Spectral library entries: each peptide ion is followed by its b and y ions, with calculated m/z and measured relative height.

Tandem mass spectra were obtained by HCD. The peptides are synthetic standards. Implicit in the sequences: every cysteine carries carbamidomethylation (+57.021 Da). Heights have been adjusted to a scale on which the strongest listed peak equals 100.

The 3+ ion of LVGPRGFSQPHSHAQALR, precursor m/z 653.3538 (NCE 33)
175.1190 42 y1
213.1598 11 b2
288.2030 6 y2
348.2010 6 y6 2+
359.2401 8 y3
391.7170 11 y7 2+
460.2465 14 y8 2+
471.7614 6 b9 2+
487.2987 14 y4
508.7729 28 y9 2+
523.3351 3 b5
558.3358 42 y5
588.8173 14 b11 2+
632.3333 19 b12 2+
689.8524 3 y12 2+
695.3947 53 y6
700.8627 11 b13 2+
718.3631 8 y13 2+
736.3813 11 b14 2+
782.4268 100 y7
796.4136 8 y14 2+
800.4106 11 b15 2+
835.9291 11 b16 2+
873.4507 22 y16 2+
919.4857 28 y8
922.9850 8 y17 2+
942.5156 83 b9
1016.5385 28 y9
1176.6272 8 b11
1263.6593 3 b12

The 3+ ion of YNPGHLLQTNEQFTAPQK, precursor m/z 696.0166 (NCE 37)
147.1128 9 y1
275.1714 7 y2
278.1135 25 b2
372.2242 100 y3
443.2613 22 y4
544.3090 20 y5
569.2466 6 b5
634.3069 2 b11 2+
682.3307 6 b6
691.3774 20 y6
795.4148 6 b7
819.4359 9 y7
906.4392 3 b16 2+
923.4734 5 b8
948.4785 5 y8
1024.5210 2 b9
1138.5640 2 b10
1163.5691 3 y10
1267.6066 2 b11

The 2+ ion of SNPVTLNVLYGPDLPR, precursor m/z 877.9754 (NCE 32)
175.1190 8 y1
202.0822 44 b2
272.1717 35 y2
299.1350 32 b3
385.2558 51 y3
398.2034 18 b4
499.2511 9 b5
597.3355 28 y5
612.3351 4 b6
654.3569 94 y6
726.3781 4 b7
777.4379 11 y14 2+
817.4203 83 y7
825.4465 11 b8
930.5043 100 y8
938.5306 2 b9
1029.5728 36 y9
1143.6157 79 y10
1256.6997 41 y11
1357.7474 77 y12
1456.8158 9 y13
1553.8687 8 y14

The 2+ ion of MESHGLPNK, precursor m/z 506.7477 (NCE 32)
147.1128 42 y1
261.0904 38 b2
261.1557 23 y2
333.1901 35 y6 2+
358.2085 100 y3
376.7061 71 y7 2+
441.2274 25 y8 2+
471.2926 6 y4
485.1813 13 b4
528.3140 47 y5
542.2028 35 b5
655.2868 96 b6
665.3729 36 y6
752.4050 73 y7
866.3825 16 b8
881.4476 32 y8

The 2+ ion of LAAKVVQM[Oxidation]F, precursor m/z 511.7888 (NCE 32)
166.0863 100 y1
185.1284 88 b2
256.1656 15 b3
313.1216 61 y2
355.7316 20 b7 2+
384.2605 18 b4
441.1802 11 y3
455.2468 10 y8 2+
483.3289 33 b5
582.3973 34 b6
639.3171 13 y5
710.4559 64 b7
767.4120 17 y6
838.4492 70 y7
857.4913 13 b8
909.4863 45 y8